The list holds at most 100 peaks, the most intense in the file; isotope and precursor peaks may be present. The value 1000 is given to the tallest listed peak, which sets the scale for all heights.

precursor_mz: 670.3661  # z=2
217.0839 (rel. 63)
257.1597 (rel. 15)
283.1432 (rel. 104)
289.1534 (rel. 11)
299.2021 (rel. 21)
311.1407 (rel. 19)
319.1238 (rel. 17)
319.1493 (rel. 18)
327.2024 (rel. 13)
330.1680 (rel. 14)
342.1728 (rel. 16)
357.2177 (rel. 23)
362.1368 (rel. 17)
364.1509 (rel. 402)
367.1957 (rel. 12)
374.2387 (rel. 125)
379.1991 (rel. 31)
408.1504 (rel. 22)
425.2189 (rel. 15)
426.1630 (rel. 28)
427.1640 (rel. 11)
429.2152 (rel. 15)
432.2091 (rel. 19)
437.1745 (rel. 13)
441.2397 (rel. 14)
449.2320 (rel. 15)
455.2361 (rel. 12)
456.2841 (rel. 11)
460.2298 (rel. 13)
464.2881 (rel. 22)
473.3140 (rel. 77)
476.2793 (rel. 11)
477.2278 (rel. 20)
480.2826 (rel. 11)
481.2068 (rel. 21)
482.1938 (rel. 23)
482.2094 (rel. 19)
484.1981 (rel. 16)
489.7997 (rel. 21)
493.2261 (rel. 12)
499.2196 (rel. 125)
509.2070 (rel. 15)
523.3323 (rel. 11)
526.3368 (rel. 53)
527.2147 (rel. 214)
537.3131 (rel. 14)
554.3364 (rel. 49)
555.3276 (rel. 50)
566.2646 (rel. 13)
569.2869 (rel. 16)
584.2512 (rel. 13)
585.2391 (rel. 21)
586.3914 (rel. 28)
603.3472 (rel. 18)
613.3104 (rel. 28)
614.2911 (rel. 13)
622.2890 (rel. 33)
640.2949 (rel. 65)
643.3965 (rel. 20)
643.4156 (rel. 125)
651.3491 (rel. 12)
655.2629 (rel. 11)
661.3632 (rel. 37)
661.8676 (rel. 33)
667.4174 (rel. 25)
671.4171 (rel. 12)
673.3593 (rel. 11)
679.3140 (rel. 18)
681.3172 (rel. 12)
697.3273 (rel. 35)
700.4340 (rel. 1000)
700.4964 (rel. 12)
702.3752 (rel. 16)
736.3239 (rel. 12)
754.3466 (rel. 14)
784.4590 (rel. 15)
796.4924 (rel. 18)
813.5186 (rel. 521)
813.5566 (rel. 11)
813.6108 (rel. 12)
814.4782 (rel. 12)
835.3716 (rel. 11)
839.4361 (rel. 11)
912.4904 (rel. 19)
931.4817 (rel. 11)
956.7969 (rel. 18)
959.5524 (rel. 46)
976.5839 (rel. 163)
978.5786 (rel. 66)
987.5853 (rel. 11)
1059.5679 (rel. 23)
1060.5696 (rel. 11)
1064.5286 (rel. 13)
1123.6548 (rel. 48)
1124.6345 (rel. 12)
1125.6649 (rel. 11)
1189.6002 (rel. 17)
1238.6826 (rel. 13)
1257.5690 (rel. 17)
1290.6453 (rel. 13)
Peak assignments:
y3	374.2387
y4	473.3140
y5	586.3914
y6	643.4156
y7	700.4340
y8	813.5186
y9	976.5839
y10	1123.6548
y11	1238.6826
b2	217.0839
b3	364.1509
b4	527.2147
b5	640.2949
b6	697.3273
b7	754.3466
y3-NH3	357.2177
y4-NH3	456.2841
y8-NH3	796.4924
y9-NH3	959.5524
y9-NH3++	480.2826
b4-H2O	509.2070
b5-H2O	622.2890
b6-H2O	679.3140
b7-H2O	736.3239
a4	499.2196
p-H2O++	661.3632
internal-FY-CO	283.1432
internal-FY	311.1407
internal-LVN	327.2024
p-H2O++ isotope	661.8676
Peptide matches:
1. TDFYIGGLVNIK	confident, 99%
Chemical formula: C63H98N14O18 | Theoretical neutral mass: 1338.7184 Da | Precursor error: -0.5 ppm | Intensity explained: 73% | Bonds covered: 9 of 11 | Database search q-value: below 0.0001

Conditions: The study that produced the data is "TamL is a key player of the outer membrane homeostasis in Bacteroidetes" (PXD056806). Source organism: Flavobacterium johnsoniae. Outer membrane or OMV proteins digested by FASP with trypsin; nanoLC (C18 Aurora 25 cm, 60 min gradient) on timsTOF Pro with DDA-PASEF. Recorded for this sample: medium: CYE medium. Digestion was done with trypsin. Data acquired on timsTOF Pro.